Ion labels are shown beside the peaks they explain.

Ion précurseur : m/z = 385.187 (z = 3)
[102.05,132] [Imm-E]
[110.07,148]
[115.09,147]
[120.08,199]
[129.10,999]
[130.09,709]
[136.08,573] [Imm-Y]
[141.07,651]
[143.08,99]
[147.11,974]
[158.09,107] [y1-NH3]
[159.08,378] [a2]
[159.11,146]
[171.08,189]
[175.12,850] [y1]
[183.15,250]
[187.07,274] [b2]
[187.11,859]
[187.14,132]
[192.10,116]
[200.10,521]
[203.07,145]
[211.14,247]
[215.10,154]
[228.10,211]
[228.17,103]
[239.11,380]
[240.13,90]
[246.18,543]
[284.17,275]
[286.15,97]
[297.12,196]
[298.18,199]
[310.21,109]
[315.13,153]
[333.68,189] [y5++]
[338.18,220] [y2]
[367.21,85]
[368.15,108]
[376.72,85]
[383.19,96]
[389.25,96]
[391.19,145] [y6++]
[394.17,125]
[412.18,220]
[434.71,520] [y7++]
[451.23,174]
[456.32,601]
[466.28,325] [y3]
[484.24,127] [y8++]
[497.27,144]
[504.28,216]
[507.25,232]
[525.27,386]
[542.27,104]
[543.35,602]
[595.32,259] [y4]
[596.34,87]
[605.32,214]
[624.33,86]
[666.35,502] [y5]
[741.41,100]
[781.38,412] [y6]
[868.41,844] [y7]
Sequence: ADVSDAEKYR
Estimated probability: 0.99
Molecular formula: C48H76N14O19; Calculated monoisotopic mass: 1152.5411 Da; Explained intensity: 31%; Bond coverage: 8 of 9; Taxon: Vibrio cholerae; Measured neutral mass: 1152.539 Da; Stretches of unproven order: A1-D2

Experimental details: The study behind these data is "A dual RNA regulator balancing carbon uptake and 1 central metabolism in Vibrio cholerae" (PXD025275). The sample was sourced from Vibrio cholerae O1 biovar El Tor str. N16961. Experimental condition: material: cell lysate immunoprecipitate; genotype: wild type with SPA-tagged vcdP over-expression plasmid; treatment: anti-FLAG pull-down; medium: LB; time: mid-log phase. The peptides result from digestion with trypsin. The instrument in this experiment was Q Exactive Plus; ions were fragmented by HCD.